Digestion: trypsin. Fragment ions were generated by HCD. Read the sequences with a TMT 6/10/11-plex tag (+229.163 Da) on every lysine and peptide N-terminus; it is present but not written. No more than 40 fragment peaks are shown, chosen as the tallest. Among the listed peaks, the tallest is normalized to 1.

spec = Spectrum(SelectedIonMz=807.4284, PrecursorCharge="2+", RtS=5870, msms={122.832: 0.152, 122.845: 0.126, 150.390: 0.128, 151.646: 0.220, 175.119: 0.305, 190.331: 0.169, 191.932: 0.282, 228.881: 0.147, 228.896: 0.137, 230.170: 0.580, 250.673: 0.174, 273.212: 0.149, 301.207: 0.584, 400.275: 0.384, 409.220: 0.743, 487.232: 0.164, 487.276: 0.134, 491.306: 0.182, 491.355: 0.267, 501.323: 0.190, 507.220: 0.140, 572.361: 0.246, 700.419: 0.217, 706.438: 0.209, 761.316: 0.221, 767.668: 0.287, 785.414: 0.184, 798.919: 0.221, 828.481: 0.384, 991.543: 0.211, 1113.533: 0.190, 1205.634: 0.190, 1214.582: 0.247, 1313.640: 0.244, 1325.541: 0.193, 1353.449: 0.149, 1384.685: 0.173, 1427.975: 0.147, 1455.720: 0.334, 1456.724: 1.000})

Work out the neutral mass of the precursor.
1612.842 Da, obtained as 2 × (m/z − 1.00728).

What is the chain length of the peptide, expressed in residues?
Its length is 12 residues.

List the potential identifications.
#1 AVTAQQYVDSFR (99%)

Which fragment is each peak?
175.12 → y1
230.17 → tag ion
273.21 → a1
301.21 → b1
400.28 → b2
409.22 → y3
501.32 → b3
507.22 → y4-NH3
572.36 → b4
700.42 → b5
798.92 → precursor-NH3^2
828.48 → b6
991.54 → b7
1113.53 → y9
1205.63 → b9
1214.58 → y10
1313.64 → y11